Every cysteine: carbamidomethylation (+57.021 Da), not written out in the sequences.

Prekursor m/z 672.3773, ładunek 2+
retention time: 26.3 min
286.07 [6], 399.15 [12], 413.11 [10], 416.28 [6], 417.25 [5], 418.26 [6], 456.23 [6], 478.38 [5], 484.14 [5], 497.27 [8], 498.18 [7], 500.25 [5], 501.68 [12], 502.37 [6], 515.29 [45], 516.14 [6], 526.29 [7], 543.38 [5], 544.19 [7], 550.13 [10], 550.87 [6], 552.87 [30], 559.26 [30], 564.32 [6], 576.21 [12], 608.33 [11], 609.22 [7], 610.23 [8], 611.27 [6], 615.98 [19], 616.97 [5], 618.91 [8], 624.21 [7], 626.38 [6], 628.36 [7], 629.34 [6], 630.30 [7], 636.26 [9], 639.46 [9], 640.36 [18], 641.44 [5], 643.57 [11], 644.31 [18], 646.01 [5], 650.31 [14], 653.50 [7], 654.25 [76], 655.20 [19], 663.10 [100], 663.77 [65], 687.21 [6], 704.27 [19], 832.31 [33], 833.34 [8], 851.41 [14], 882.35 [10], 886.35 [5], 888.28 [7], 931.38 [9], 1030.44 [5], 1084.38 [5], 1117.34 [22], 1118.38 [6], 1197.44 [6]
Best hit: LLDAVKQCQIR [high]
Modifications: only the fixed ones; Formula: C57H102N18O17S; Calculated monoisotopic mass: 1342.7391 Da; Error: +0.7 ppm; Share of listed intensity explained: 38%; Cleavages seen: 8 of 10; Precursor neutral mass: 1342.740 Da; Order not fixed by the main ion series: Q9-R11
Matched peaks: 416.28 y3, 576.21 y4, 704.27 y5, 832.31 y6, 931.38 y7, 501.68 y8^2, 1117.34 y9, 559.26 y9^2, 615.98 y10^2, 413.11 b4, 640.36 b6, 399.15 y3-NH3, 687.21 y5-NH3, 663.10 prec-H2O^2, 641.44 b6 M+1, 833.34 y6 M+1, 1118.38 y9 M+1

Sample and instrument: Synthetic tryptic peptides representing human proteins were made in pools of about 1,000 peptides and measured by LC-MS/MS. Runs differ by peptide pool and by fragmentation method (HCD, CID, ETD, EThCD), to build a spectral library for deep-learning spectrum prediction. Sample conditions: run type: standard; material: synthetic tryptic peptide pool. MS2 spectra: CID, acquired on Orbitrap Fusion ETD. Expect fragment mass errors of up to 0.5 m/z. No biological sample was used; the peptides were synthesised.